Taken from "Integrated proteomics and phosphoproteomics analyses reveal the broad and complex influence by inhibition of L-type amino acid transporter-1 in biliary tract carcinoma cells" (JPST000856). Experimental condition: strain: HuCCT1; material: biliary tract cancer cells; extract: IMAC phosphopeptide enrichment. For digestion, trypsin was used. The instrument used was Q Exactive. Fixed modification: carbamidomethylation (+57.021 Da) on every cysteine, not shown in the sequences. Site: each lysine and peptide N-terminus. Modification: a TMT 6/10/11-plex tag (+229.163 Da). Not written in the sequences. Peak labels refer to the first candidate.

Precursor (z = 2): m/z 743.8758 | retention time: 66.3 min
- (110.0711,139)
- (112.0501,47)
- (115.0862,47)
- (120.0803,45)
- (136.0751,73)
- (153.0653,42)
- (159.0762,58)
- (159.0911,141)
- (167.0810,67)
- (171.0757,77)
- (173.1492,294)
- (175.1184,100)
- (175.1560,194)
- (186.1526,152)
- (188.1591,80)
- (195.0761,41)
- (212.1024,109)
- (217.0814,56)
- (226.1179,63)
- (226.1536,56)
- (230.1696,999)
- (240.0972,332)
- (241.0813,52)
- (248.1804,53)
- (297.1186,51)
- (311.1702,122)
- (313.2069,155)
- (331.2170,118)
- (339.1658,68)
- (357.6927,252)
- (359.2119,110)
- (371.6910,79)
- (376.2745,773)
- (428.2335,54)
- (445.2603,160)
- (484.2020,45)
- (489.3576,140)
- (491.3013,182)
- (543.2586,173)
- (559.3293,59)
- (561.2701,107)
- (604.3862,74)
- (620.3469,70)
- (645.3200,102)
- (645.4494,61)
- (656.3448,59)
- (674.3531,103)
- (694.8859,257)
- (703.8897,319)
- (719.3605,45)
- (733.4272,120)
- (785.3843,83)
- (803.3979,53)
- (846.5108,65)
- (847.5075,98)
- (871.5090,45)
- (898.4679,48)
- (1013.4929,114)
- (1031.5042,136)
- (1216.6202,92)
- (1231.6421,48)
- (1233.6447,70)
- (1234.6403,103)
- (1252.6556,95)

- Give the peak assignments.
  230.1696 tag ion, 376.2745 y1+, 491.3013 y2+, 620.3469 y3+, 656.3448 b4-H3PO4+, 694.8859 precursor-H3PO4++, 733.4272 y4+, 898.4679 b6-H3PO4+, 1013.4929 b7-H3PO4+

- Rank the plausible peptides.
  {"T[Phospho]IDDLEDK": 0.98}

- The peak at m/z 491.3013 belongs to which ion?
  Identity of m/z 491.3013: y2+ - the last 2 residues (DK), charge 1+.

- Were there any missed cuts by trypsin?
  No site was missed.

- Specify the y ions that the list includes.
  y1, y2, y3 and y4.